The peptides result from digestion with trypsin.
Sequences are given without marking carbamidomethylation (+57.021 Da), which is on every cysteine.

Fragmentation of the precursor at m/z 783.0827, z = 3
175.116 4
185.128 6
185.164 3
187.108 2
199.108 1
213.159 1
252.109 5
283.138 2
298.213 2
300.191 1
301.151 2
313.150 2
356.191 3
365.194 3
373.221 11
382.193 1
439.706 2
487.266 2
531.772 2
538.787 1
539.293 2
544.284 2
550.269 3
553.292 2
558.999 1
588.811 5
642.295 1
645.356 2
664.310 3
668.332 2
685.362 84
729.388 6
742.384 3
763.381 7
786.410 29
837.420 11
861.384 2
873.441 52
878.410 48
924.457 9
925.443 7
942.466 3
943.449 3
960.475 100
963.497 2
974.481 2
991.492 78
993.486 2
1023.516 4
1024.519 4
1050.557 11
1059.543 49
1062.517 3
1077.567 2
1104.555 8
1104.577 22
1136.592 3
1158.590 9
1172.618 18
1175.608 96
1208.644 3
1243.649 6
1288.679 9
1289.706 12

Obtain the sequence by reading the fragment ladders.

Precursor m/z 783.0827, charge 3+, neutral mass 2346.226 Da.

y ladder, starting at 19.018 for water plus a proton, read from the C-terminus:
y1 175.116: +156.098 = R
y3 373.221: +198.105 = tentatively P + T, order unknown
y4 487.266: +114.045 = N
y6 685.362: +198.096 = tentatively P + T, order unknown
y7 786.410: +101.048 = T
y8 873.441: +87.031 = S
y9 960.475: +87.034 = S
y10 1059.543: +99.068 = V
y11 1172.618: +113.075 = L/I
y12 1243.649: +71.031 = A
Last y -> MH+ (whole peptide): 1103.58 = an unread stretch

b series, read from the N-terminus, starting from a proton (1.007):
b2 252.109: +251.102 = tentatively H + N, order unknown
b3 365.194: +113.085 = L/I
b5 550.269: +185.075 = tentatively A + N, or G + Q, order unknown
b6 664.310: +114.041 = N
b7 763.381: +99.071 = V
b8 878.410: +115.029 = D
b9 991.492: +113.082 = L/I
b10 1104.577: +113.085 = L/I
b11 1175.608: +71.031 = A
b12 1288.679: +113.071 = L/I

Combined: <gap 251.102>L<gap 185.075>NVDLLALVSST<gap 198.096>N<gap 198.105>R. These steps give only the mass of each gap. Any L could be I.

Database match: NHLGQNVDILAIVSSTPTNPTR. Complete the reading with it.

251.102 Da is NH, whose residues add up to 251.102.
185.075 Da is GQ, whose residues add up to 185.080.
198.096 Da is PT, whose residues add up to 198.100.
198.105 Da is PT, whose residues add up to 198.100.
Its calculated mass is 2346.229 Da, and the precursor gives 2346.226.

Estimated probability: 99%
Peaks accounted for: 175.116 y1, 373.221 y3, 487.266 y4, 685.362 y6, 786.410 y7, 873.441 y8, 960.475 y9, 1059.543 y10, 1172.618 y11, 1243.649 y12, 252.109 b2, 365.194 b3, 550.269 b5, 664.310 b6, 763.381 b7, 382.193 b7++, 878.410 b8, 439.706 b8++, 991.492 b9, 1104.577 b10, 1175.608 b11, 1288.679 b12, 356.191 y3-NH3, 668.332 y6-NH3, 942.466 y9-H2O, 943.449 y9-NH3, 861.384 b8-NH3, 974.481 b9-NH3, 544.284 b10-NH3++, 1158.590 b11-NH3, 729.388 b14-NH3++, 963.497 a9, 185.128 int. LA, 185.164 int. IV-CO, 187.108 int. VS, 199.108 int. TP, 213.159 int. IV, 298.213 int. ILA, 300.191 int. IVS, 313.150 int. PTN